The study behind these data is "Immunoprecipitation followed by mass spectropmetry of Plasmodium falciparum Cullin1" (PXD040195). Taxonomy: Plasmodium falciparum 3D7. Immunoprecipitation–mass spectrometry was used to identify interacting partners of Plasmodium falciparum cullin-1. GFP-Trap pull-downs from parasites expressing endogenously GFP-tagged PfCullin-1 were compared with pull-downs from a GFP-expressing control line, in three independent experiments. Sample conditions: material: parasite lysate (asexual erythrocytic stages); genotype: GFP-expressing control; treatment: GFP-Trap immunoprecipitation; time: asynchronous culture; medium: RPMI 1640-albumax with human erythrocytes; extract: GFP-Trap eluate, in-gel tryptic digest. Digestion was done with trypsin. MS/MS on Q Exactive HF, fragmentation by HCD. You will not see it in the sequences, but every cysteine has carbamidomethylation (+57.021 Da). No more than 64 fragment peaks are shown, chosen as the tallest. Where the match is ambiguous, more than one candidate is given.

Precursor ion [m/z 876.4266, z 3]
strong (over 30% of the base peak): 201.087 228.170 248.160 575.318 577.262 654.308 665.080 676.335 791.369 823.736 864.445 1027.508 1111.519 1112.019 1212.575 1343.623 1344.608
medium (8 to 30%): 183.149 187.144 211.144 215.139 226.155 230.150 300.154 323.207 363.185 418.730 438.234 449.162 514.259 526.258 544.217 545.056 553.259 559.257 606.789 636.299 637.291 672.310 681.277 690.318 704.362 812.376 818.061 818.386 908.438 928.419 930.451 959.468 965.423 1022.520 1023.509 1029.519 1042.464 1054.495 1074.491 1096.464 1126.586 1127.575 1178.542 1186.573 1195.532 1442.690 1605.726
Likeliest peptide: SAPPKDDTPIYVMGINHHQYDTK (almost certain)
Chemical formula: C116H175N31O37S
Error: +3.6 ppm
Specificity: one end was not made by the enzyme
Interpreted peaks: 248.160 is y2+, 363.185 is y3+, 526.258 is y4+, 654.308 is y5+, 791.369 is y6+, 928.419 is y7+, 1042.464 is y8+, 1212.575 is y10+, 606.789 is y10++, 1343.623 is y11+, 672.310 is y11++, 1442.690 is y12+, 1605.726 is y13+, 908.438 is y15++, 1186.573 is y20++, 823.736 is y21+++, 812.376 is b8+, 1022.520 is b10+, 230.150 is y2-H2O+, 636.299 is y5-H2O+, 637.291 is y5-NH3+, 1195.532 is y10-NH3+, 323.207 is PPK internal, 438.234 is PPKD internal, 544.217 is HQYD internal, 553.259 is PPKDD internal